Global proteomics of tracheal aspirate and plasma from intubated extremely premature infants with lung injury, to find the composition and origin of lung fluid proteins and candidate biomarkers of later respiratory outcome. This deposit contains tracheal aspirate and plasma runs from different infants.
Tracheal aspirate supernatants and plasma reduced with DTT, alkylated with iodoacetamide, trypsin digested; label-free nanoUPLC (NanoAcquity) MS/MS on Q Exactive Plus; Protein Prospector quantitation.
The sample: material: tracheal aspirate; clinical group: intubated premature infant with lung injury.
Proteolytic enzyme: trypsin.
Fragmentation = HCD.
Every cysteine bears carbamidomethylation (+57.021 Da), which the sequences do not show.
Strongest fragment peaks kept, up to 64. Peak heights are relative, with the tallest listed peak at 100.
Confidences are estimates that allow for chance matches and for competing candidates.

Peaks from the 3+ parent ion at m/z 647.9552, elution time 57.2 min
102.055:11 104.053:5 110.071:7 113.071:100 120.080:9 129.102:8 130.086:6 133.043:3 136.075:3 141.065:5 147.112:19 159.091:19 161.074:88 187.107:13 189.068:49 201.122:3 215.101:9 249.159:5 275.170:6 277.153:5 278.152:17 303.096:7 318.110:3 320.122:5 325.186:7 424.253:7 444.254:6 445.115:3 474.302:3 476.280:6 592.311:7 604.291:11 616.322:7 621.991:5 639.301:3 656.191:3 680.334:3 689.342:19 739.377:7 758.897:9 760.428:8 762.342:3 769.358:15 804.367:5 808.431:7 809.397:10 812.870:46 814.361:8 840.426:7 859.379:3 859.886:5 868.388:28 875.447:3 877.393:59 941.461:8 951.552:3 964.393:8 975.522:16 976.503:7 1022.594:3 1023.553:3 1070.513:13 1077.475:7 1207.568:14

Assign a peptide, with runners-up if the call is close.
GMESCGIHETTFNSIMK
Certainty: 0.99

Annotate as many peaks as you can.
- 161.07: a2+
- 877.39: y15++
- 189.07: b2+
- 812.87: y14++
- 868.39: y15-H2O++
- 147.11: y1+
- 689.34: y12++
- 278.15: y2+
- 769.36: y13++
- 1207.57: y10+
- 1070.51: y9+
- 102.06: imm(E)
- 604.29: y10++
- 120.08: imm(F)
- 129.10: y1-H2O+
- 110.07: imm(H)
- 739.38: y6+
- 592.31: y5+
- 840.43: y7+
- 130.09: y1-NH3+
- 104.05: imm(M)
- 804.37: y14-NH3++
- 318.11: b3+
- 133.04: imm(C(cam))
- 680.33: y12-H2O++
- 201.12: internal SI

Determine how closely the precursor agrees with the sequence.
The calculated value is m/z 647.9550, and the resulting error is +0.4 ppm.

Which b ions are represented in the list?
b2 and b3.

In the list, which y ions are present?
y1, y2, y5, y6, y7, y9, y10, y12, y13, y14 and y15.